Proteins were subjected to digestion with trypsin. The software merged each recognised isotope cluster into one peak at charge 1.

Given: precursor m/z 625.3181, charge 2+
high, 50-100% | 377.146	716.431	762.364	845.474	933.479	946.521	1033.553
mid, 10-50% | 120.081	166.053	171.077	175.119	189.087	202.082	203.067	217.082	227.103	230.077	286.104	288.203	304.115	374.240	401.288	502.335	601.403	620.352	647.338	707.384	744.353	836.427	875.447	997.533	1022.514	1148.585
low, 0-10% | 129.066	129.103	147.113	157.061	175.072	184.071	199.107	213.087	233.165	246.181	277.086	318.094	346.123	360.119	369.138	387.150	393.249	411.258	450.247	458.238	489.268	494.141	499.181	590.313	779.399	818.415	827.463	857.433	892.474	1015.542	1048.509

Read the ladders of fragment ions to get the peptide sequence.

For precursor m/z 625.3181 and charge 2+: neutral mass 1248.622 Da.

y series, read from the C-terminus, beginning at water plus a proton (19.018):
y1 175.119: +156.101 = R
y2 288.203: +113.084 = L/I
y3 401.288: +113.085 = L/I
y4 502.335: +101.047 = T
y5 601.403: +99.068 = V
y6 716.431: +115.028 = D
y7 845.474: +129.043 = E
y8 946.521: +101.047 = T
y9 1033.553: +87.032 = S
y10 1148.585: +115.032 = D
From the end of the y ladder to the whole peptide (MH+): 101.04 = T

b series, reading in from the N-terminus, initial value a proton (1.007):
b2 217.082: +216.075 = tentatively D + T, or E + S, order unknown
b3 304.115: +87.033 = S

The peptide comes out as TDSTEDVTIIR, calculated mass 1248.620 Da. The masses do not tell L from I, so that choice is not read from the ladders.

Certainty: secure, 99%
Fragment matches: int(DS-28) 175.072, y(1) 175.119, a(2) 189.087, int(DS) 203.067, b(2) 217.082, b(3)-18 286.104, y(2) 288.203, b(3) 304.115, int(TED) 346.123, b(4)-18 387.150, y(3) 401.288, y(4) 502.335, y(5) 601.403, y(6) 716.431, y(7)-18 827.463, y(7) 845.474, y(8) 946.521, y(9)-18 1015.542, y(9) 1033.553, y(10) 1148.585